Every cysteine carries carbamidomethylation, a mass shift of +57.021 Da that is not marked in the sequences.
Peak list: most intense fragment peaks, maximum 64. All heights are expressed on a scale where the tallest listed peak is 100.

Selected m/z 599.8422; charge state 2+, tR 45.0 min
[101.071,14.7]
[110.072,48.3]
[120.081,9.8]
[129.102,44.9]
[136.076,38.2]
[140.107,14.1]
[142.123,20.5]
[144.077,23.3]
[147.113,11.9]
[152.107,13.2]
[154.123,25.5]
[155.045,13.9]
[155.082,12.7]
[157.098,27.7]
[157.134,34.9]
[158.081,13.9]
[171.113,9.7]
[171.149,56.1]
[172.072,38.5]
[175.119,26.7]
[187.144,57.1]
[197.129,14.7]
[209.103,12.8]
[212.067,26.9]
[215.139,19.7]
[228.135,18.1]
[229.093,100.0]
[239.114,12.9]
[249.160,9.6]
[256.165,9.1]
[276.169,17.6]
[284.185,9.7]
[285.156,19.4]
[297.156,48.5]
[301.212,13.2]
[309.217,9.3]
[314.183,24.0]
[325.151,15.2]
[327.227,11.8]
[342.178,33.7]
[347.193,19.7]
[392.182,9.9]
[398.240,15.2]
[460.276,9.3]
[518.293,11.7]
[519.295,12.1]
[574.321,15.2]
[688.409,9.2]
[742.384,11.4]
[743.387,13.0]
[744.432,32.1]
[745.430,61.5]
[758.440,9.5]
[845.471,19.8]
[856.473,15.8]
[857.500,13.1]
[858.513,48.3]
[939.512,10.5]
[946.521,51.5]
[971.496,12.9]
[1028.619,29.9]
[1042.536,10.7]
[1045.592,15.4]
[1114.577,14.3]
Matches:
  (+43.01)-QGLLGINIAEK (highly likely)
Molecular formula: C52H91N15O17
Theoretical neutral mass: 1197.6717 Da
Mass error: -1.6 ppm
Intensity explained: 31%
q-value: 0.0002
Protein match: Long-chain specific acyl-CoA dehydrogenase, mitochondrial (Acadl, P51174)
Order not shown by the fragments: G5-I6, A9-E10
What each peak is:
y1+: 147.11
y3+: 347.19
y4+: 460.28
y5+: 574.32
y7+: 744.43
b1+: 172.07
b2+: 229.09
b3+: 342.18
y1-H2O+: 129.10
b2-NH3+: 212.07
b3-NH3+: 325.15
a1+: 144.08
a3+: 314.18
GIN internal: 285.16
LGIN internal: 398.24
immonium Q: 101.07

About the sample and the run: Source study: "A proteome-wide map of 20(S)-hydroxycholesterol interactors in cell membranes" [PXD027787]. The sample comes from Mus musculus. Recorded for this sample: strain: NIH3T3; material: cell lysate; extract: biotinylated 20(S)-hydroxycholesterol probe pulldown. The peptides result from digestion with trypsin. Tandem mass spectra were obtained by HCD.